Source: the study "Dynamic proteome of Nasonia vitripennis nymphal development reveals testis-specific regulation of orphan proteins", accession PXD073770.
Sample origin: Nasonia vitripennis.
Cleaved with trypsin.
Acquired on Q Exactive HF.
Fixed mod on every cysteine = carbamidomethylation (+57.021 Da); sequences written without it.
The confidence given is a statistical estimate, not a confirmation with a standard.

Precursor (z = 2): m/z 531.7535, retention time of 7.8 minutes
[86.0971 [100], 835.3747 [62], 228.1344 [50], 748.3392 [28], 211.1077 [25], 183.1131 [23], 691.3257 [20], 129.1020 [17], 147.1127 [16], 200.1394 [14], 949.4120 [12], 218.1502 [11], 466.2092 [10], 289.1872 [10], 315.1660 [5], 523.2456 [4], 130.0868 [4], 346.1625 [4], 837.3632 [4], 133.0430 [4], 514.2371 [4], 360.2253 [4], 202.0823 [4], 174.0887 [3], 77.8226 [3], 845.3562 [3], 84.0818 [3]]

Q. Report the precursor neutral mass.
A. First m/z − 1.00728, then × 2: 1061.492 Da.

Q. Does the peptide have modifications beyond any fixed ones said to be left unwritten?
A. None.

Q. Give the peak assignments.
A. {"147.1127": "y1", "218.1502": "y2", "289.1872": "y3", "360.2253": "y4", "691.3257": "y7", "346.1625": "y7++", "748.3392": "y8", "835.3747": "y9", "949.4120": "y10", "228.1344": "b2", "315.1660": "b3", "845.3562": "b9", "129.1020": "y1-H2O", "130.0868": "y1-NH3", "466.2092": "y10-H2O++", "211.1077": "b2-NH3", "200.1394": "a2", "523.2456": "precursor-NH3++", "174.0887": "NS-CO internal", "202.0823": "NS internal", "84.0818": "imm K-NH3", "86.0971": "imm L/I", "133.0430": "imm C(cam)"}

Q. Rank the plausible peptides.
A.
1. LNSGCGNAAAK - 0.99

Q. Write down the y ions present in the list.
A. y1, y2, y3, y4, y7, y8, y9 and y10.

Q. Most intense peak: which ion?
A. The peak at m/z 86.0971 belongs to imm L/I, i.e. the immonium ion of leucine or isoleucine.

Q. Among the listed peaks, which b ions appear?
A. b2, b3 and b9.

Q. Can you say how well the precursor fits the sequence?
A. Error in ppm: +0.1 (calculated m/z 531.7535).